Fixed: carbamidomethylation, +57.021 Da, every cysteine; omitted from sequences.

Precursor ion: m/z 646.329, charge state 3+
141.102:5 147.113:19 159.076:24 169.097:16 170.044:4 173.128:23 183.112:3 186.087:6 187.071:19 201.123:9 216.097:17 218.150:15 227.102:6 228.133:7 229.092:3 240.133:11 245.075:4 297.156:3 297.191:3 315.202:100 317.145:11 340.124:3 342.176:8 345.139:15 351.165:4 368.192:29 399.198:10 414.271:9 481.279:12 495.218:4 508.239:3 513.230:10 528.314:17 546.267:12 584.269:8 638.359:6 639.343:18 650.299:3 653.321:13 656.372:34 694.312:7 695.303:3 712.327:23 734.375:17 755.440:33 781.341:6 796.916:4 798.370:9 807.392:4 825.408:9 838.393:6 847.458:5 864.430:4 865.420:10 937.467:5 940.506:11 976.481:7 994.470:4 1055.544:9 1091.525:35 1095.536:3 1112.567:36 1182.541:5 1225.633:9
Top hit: SAGEPAAQIGDGQVQNVPAK (prob. 99%)
Calculated mass: 1935.9650 Da
Share of listed intensity explained: 72%
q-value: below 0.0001
Observed mass: 1935.965 Da
Order taken from the database: S1-A2, P5-A6, D11-Q13
Explained peaks: {"141.102": "int PA-CO", "147.113": "y1", "159.076": "b2", "169.097": "int PA", "186.087": "int GQ", "187.071": "int GE", "201.123": "y2-NH3", "216.097": "b3", "218.150": "y2", "227.102": "int EP", "228.133": "int QV", "240.133": "int PAA", "297.191": "y3-H2O", "315.202": "y3", "317.145": "a4", "342.176": "int VQN", "345.139": "b4", "368.192": "int PAAQ", "414.271": "y4", "481.279": "int PAAQI", "495.218": "b6-H2O", "513.230": "b6", "528.314": "y5", "584.269": "b7", "639.343": "y6-NH3", "656.372": "y6", "694.312": "b8-H2O", "695.303": "b8-NH3", "712.327": "b8", "755.440": "y7", "796.916": "y16++", "807.392": "b9-H2O", "825.408": "b9", "1055.544": "y10", "1095.536": "y11-NH3", "1112.567": "y11", "1182.541": "b13"}

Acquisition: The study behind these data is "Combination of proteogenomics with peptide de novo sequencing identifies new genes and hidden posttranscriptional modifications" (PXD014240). The material is from Sordaria macrospora. Sample conditions: strain: R19027 (wild type); genotype: wild type; genome: PRJNA391581; material: mycelium; time: 7 days; medium: BMM liquid medium; method: trypsin digestion, pH 8. The peptides come from proteins digested with trypsin.